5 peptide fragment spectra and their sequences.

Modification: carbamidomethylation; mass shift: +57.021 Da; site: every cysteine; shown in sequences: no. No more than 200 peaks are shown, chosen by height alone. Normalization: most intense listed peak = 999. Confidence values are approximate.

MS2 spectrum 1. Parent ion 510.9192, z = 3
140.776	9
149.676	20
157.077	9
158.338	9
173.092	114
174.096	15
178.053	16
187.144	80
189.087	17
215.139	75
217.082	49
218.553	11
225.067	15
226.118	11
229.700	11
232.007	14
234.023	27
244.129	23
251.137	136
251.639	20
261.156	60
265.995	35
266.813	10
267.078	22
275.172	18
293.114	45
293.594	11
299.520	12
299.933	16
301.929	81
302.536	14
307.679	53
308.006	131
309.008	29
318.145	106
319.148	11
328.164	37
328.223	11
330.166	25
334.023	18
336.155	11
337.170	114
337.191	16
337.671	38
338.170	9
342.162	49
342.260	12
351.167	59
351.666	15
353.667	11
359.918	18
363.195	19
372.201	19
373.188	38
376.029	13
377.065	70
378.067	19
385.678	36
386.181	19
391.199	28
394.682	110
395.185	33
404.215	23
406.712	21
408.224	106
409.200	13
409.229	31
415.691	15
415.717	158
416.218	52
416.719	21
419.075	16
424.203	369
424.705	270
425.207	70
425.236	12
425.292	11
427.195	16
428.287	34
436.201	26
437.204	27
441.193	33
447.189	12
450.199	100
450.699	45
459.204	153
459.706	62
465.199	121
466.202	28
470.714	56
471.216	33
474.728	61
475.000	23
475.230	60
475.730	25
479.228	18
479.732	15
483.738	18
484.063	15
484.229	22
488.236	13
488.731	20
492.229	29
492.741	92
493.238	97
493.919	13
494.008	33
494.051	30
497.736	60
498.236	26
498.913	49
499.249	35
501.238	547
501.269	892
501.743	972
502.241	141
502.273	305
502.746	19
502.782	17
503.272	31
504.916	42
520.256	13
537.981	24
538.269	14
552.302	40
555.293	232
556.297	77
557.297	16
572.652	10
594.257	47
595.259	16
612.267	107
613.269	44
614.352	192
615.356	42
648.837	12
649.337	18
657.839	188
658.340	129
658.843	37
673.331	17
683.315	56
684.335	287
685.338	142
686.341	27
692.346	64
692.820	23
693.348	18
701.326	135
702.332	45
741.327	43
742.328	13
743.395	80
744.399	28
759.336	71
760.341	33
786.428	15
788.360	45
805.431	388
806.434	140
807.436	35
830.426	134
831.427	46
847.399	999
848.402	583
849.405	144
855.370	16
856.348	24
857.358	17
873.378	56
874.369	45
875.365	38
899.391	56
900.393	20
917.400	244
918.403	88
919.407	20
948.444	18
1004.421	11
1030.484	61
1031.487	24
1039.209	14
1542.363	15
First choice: DTFHSISELPEGAK
Probability: 99%
Next best: nothing close
Modifications: none; Formula: C67H103N17O24; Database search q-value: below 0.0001
Peak identities: 189.087: a2, 217.082: b2, 251.137: y5 2+, 251.639: y5 2+ 13C, 275.172: y3, 307.679: y6 2+, 330.166: int(ISE), 336.155: a3, 342.162: b6-H2O 2+, 351.167: b6 2+, 351.666: b6 2+ 13C, 363.195: y7-H2O 2+, 372.201: y7 2+, 385.678: b7-H2O 2+, 386.181: int(TFH), 394.682: b7 2+, 395.185: b7 2+ 13C, 404.215: y4, 406.712: y8-H2O 2+, 415.717: y8 2+, 416.218: y8 2+ 13C, 416.719: y8 2+ 13C2, 450.199: b8-H2O 2+, 450.699: b8-H2O 2+ 13C, 459.204: b8 2+, 459.706: b8 2+ 13C, 501.269: y5, 502.273: y5 13C, 503.272: y5 13C2, 504.916: p-H2O 3+, 614.352: y6, 615.356: y6 13C, 648.837: y12-H2O 2+, 649.337: y12-H2O 2+ 13C, 657.839: y12 2+, 658.340: y12 2+ 13C, 658.843: y12 2+ 13C2, 673.331: a6, 683.315: b6-H2O, 692.820: b13 2+, 701.326: b6, 702.332: b6 13C, 743.395: y7, 744.399: y7 13C, 788.360: b7, 830.426: y8, 831.427: y8 13C, 899.391: b8-H2O, 900.393: b8-H2O 13C, 917.400: b8, 918.403: b8 13C, 919.407: b8 13C2, 1030.484: b9, 1031.487: b9 13C

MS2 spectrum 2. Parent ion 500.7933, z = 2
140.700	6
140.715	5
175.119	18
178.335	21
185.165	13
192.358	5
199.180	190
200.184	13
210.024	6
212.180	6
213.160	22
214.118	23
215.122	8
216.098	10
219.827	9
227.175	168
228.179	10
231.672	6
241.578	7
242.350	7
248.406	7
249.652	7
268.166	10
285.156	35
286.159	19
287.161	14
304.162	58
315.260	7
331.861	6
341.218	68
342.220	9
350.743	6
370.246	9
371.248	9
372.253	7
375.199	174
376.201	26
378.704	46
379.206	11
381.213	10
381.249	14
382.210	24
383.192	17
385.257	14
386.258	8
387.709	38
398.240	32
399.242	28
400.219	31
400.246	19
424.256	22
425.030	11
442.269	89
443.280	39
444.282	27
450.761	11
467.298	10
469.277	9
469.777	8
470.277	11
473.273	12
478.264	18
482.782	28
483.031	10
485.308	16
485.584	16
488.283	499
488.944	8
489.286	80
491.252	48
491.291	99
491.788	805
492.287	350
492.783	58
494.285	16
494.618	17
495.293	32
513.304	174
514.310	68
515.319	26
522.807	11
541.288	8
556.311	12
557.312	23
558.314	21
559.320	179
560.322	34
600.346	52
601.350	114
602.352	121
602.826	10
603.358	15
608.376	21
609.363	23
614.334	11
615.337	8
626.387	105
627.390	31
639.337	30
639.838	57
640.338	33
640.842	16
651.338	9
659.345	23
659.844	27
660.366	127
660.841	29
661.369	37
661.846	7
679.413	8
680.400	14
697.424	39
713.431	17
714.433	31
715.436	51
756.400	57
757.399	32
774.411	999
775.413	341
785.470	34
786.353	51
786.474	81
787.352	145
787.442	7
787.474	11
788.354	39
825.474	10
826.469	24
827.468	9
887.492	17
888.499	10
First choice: LINTAIAER
Probability: 99%
Next best: nothing close
Modifications: none; Formula: C43H77N13O14; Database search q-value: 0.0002
Peak identities: 175.119: y1, 199.180: a2, 200.184: a2 13C, 216.098: int(NT), 227.175: b2, 228.179: b2 13C, 304.162: y2, 341.218: b3, 342.220: b3 13C, 375.199: y3, 376.201: y3 13C, 378.704: y7-H2O 2+, 379.206: y7-H2O 2+ 13C, 387.709: y7 2+, 400.219: int(INTA), 424.256: b4-H2O, 442.269: b4, 470.277: y4-H2O, 485.308: a5, 488.283: y4, 489.286: y4 13C, 491.788: p-H2O 2+, 492.287: p-H2O 2+ 13C, 495.293: b5-H2O, 513.304: b5, 514.310: b5 13C, 559.320: y5, 560.322: y5 13C, 608.376: b6-H2O, 609.363: b6-NH3, 626.387: b6, 627.390: b6 13C, 660.366: y6, 661.369: y6 13C, 679.413: b7-H2O, 680.400: b7-NH3, 697.424: b7, 756.400: y7-H2O, 757.399: y7-H2O 13C, 774.411: y7, 775.413: y7 13C, 826.469: b8, 827.468: b8 13C, 887.492: y8, 888.499: y8 13C

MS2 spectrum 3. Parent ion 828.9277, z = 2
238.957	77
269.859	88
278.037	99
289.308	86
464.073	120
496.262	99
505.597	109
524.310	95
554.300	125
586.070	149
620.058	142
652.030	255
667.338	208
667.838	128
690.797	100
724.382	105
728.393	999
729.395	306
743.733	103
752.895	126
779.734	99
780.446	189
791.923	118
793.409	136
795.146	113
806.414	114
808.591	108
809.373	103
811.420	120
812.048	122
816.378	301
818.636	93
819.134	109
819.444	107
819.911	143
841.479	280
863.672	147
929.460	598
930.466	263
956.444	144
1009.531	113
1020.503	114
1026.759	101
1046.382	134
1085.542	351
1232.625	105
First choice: (pyro)-QVITFDELPEQLNK
Probability: 90%
Next best: nothing close
Modifications: cyclisation to pyroglutamate on the N-terminus; Formula: C75H117N17O25; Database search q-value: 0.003
Peak identities: 554.300: b5-H2O, 667.338: y11 2+, 667.838: y11 2+ 13C, 728.393: y6, 729.395: y6 13C, 816.378: b7, 841.479: y7, 929.460: b8, 930.466: b8 13C, 1085.542: y9, 1232.625: y10

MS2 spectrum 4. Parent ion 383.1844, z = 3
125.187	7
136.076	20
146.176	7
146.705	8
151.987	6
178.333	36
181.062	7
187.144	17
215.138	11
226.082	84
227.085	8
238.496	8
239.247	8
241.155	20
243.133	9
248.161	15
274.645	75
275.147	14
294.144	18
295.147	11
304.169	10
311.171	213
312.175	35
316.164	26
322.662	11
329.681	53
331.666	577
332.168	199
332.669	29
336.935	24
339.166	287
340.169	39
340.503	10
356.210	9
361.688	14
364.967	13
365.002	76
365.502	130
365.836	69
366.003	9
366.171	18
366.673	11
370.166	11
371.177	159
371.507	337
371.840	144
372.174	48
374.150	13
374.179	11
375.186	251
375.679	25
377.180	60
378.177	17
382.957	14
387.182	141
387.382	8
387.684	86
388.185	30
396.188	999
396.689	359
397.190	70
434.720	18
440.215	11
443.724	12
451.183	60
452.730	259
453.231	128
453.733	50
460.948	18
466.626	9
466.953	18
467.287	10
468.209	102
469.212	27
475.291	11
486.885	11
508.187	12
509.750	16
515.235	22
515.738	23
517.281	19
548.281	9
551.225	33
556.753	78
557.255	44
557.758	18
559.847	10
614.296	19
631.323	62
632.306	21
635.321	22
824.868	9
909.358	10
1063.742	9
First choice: ENIENYHTK
Probability: 99%
Next best: nothing close
Modifications: none; Formula: C49H74N14O18; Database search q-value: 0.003
Peak identities: 136.076: Y immonium, 215.138: int(IE-CO), 226.082: b2-H2O, 227.085: b2-H2O 13C, 243.133: int(IE), 248.161: y2, 274.645: y4 2+, 275.147: y4 2+ 13C, 322.662: y5-H2O 2+, 331.666: y5 2+, 332.168: y5 2+ 13C, 332.669: y5 2+ 13C2, 339.166: b3-H2O, 340.169: y8 3+, 340.503: y8 3+ 13C, 377.180: p-H2O 3+, 387.182: y6-H2O 2+, 387.684: y6-H2O 2+ 13C, 388.185: y6-H2O 2+ 13C2, 396.188: y6 2+, 396.689: y6 2+ 13C, 397.190: y6 2+ 13C2, 443.724: y7-H2O 2+, 452.730: y7 2+, 453.231: y7 2+ 13C, 453.733: y7 2+ 13C2, 468.209: b4-H2O, 469.212: b4-H2O 13C, 509.750: y8 2+, 548.281: y4

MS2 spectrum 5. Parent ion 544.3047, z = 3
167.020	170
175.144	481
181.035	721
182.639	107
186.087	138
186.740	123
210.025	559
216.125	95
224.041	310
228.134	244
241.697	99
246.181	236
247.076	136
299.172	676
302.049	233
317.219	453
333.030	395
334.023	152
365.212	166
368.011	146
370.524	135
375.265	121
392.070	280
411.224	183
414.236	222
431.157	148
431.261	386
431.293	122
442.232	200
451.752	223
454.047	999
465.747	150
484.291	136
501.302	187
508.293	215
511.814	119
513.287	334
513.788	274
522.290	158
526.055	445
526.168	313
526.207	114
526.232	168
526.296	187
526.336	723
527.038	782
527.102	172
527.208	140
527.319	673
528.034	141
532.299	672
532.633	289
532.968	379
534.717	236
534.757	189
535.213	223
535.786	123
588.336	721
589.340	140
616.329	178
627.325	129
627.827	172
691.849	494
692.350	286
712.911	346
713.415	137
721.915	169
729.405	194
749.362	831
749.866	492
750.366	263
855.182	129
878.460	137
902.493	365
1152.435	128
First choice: STLSNIIGGSLSPTVGK
Probability: 90%
Next best: nothing close
Modifications: none; Formula: C70H123N19O25; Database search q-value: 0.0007
Peak identities: 414.236: y9-H2O 2+, 451.752: y10 2+, 501.302: y5, 508.293: y11 2+, 588.336: y6, 589.340: y6 13C, 616.329: b6, 712.911: y15-H2O 2+, 713.415: y15-H2O 2+ 13C, 721.915: y15 2+, 729.405: b7, 902.493: y10

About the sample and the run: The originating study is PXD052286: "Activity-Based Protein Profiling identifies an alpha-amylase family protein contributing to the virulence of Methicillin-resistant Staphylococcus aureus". The sample originates from Staphylococcus aureus. Recorded for this sample: strain: USA300 JE2; material: cells; medium: tryptic soy agar with 100 mM MgCl2; time: 24 h growth; extract: streptavidin enrichment of probe-labelled proteins. Peptides were generated by digestion with trypsin. Instrument and fragmentation method: LTQ Orbitrap, CID.